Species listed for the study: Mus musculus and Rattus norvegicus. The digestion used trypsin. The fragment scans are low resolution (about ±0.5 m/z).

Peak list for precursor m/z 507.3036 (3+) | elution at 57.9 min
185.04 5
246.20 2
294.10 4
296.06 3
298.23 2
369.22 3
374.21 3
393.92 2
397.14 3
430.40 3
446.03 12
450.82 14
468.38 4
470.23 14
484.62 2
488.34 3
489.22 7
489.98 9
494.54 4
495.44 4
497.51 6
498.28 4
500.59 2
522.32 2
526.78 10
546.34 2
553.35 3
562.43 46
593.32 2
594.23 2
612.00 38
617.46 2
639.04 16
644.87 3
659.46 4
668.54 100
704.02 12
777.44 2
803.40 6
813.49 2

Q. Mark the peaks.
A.
mz,ion
185.04,b2
298.23,b3
397.14,b4
446.03,y12^3
468.38,b5
470.23,y8^2
488.34,b10^2
526.78,y9^2
562.43,y10^2
612.00,y11^2
668.54,y12^2
704.02,y13^2

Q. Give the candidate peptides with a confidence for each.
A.
  LALVALGEHAELRK - firm

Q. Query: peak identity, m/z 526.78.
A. m/z: 526.78 | Ion: y9^2 | Description: the last 9 residues (LGEHAELRK), charge 2+